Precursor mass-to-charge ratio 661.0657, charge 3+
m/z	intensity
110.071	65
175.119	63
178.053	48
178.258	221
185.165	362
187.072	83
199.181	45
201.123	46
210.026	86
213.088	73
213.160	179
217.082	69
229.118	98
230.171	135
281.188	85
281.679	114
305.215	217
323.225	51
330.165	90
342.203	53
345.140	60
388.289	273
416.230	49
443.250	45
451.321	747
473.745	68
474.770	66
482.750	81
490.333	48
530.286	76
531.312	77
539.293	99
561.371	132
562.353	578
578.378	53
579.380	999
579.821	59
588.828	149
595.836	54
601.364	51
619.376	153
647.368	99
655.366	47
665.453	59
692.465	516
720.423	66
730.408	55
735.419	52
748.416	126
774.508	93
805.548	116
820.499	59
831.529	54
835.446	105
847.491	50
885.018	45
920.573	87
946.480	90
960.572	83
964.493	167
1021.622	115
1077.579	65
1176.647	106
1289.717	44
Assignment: LVEK[TMTpro]GETDLIQK[TMTpro]
How sure: 99%
Modifications: a TMTpro tag on K4 and a TMTpro tag on K12
Calculated mass: 1980.1752 Da
Matched intensity: 70%
Bond coverage: 10 of 11
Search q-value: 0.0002
From protein: Leucine-rich PPR motif-containing protein, mitochondrial (Lrpprc, Q6PB66)
Protein's organism: Mus musculus
Observed mass: 1980.175 Da
Order not fixed by the main ion series: L1-V2
Peak annotations:
110.071	65	unknown
175.119	63	unknown
178.053	48	unknown
178.258	221	unknown
185.165	362	a2
187.072	83	internal GE
199.181	45	unknown
201.123	46	internal VE-28
210.026	86	unknown
213.088	73	unknown
213.160	179	b2
217.082	69	internal TD
229.118	98	internal VE
230.171	135	unknown
281.188	85	unknown
281.679	114	y2-17^2
305.215	217	intact tag
323.225	51	unknown
330.165	90	internal TDL
342.203	53	b3
345.140	60	unknown
388.289	273	unknown
416.230	49	unknown
443.250	45	internal TDLI
451.321	747	y1
473.745	68	unknown
474.770	66	unknown
482.750	81	unknown
490.333	48	internal K[TMTpro]G
530.286	76	unknown
531.312	77	b7^2
539.293	99	unknown
561.371	132	y2-18
562.353	578	y2-17
578.378	53	unknown
579.380	999	y2
579.821	59	b8-18^2
588.828	149	b8^2
595.836	54	y8-17^2
601.364	51	internal EK[TMTpro]G-18
619.376	153	internal EK[TMTpro]G
647.368	99	unknown
655.366	47	unknown
665.453	59	unknown
692.465	516	y3
720.423	66	internal K[TMTpro]GET
730.408	55	unknown
735.419	52	unknown
748.416	126	internal EK[TMTpro]GE
774.508	93	b4
805.548	116	y4
820.499	59	y9^2
831.529	54	b5
835.446	105	unknown
847.491	50	unknown
885.018	45	y10^2
920.573	87	y5
946.480	90	unknown
960.572	83	b6
964.493	167	unknown
1021.622	115	y6
1077.579	65	unknown
1176.647	106	b8
1289.717	44	unknown

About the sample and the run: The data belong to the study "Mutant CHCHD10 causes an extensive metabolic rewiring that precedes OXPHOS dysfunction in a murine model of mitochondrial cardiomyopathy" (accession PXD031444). The sample was prepared from Mus musculus. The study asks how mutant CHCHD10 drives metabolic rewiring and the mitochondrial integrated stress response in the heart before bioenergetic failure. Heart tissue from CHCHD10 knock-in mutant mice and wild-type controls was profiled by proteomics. Recorded for this sample: material: heart. Proteins were digested with trypsin. Fragment spectra were generated by HCD and measured on Orbitrap Fusion Lumos.